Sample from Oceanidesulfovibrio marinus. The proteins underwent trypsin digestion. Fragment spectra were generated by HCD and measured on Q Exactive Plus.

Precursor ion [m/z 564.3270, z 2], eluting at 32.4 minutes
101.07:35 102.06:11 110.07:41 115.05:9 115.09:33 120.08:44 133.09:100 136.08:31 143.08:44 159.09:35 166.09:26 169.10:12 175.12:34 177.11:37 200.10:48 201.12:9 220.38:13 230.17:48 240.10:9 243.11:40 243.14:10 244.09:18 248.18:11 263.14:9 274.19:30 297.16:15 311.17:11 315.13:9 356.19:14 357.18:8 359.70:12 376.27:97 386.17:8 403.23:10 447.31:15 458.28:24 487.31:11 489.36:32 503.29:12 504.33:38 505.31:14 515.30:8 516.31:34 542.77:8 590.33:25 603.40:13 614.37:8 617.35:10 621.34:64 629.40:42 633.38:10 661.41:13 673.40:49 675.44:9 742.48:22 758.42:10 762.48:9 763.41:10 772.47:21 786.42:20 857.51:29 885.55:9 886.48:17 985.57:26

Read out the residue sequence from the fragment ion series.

The 2+ precursor ion, m/z 564.3270, has neutral mass 1126.639 Da.

y ladder, read from the C-terminal end, beginning with water plus a proton (19.018):
y1 175.12: +156.10 = R
y2 274.19: +99.07 = V
y3 403.23: +129.04 = E
y4 516.31: +113.08 = L/I
y5 629.40: +113.09 = L/I
y6 742.48: +113.08 = L/I
y7 857.51: +115.03 = D
y 985.57: +128.06 = a gap that may be Q, or A + G (this step gives no order)
From the last y ion to the intact peptide (MH+): 142.08 = possibly A + A

b-ion series, N-terminus onward, starting at 1.007 (a proton):
b2 143.08: +142.07 = possibly A + A
b3 200.10: +57.02 = G
b 386.17: +186.07 = a gap that may be W, or A + D, or E + G (this step gives no order)

Joining the ladders at b 200.10 and y 857.51: 71.04 = A

So far the sequence reads <142.07>GADLLLEVR, with masses in place of the unread parts. L is written for L/I.

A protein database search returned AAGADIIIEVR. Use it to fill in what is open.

AA weighs 142.074, for the gap of 142.07.
Total: 1126.635 Da calculated, 1126.639 Da from the precursor.

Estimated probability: 99%
Interpreted peaks: {"175.12": "y1", "274.19": "y2", "403.23": "y3", "516.31": "y4", "629.40": "y5", "742.48": "y6", "857.51": "y7", "985.57": "y9", "143.08": "b2", "200.10": "b3", "386.17": "b5", "115.09": "a2", "244.09": "int GAD", "315.13": "int AGAD", "357.18": "int GADI", "102.06": "E immonium"}